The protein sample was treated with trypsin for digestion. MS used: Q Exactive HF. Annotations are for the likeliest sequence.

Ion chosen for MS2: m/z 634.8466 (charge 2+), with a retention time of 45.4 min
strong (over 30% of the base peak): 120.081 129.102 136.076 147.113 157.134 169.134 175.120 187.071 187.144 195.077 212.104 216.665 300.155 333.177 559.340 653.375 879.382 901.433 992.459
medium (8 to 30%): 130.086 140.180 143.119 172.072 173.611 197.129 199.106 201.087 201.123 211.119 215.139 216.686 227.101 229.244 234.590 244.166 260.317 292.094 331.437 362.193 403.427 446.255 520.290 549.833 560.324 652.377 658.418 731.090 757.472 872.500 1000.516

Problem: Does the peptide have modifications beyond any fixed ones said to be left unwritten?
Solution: No, there is none to report.

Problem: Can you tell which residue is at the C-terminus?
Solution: K, lysine.

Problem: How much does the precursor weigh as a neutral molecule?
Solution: It is 1267.679 Da, since (m/z − 1.00728) × 2 gives that value.

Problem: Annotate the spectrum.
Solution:
- 147.113: y1 +K
- 333.177: y3 +GE
- 446.255: y4 +L
- 559.340: y5 +I
- 658.418: y6 +V
- 757.472: y7 +V
- 872.500: y8 +D
- 212.104: b2 +NP
- 129.102: y1-18
- 130.086: y1-17
- 520.290: y10-18^2+
- 195.077: b2-17
- 300.155: LGE internal

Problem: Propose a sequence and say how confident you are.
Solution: NPNADVVILGEK (0.99)

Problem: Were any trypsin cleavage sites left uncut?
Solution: No site was missed.

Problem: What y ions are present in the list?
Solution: y1, y3, y4, y5, y6, y7 and y8.

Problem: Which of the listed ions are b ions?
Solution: b2.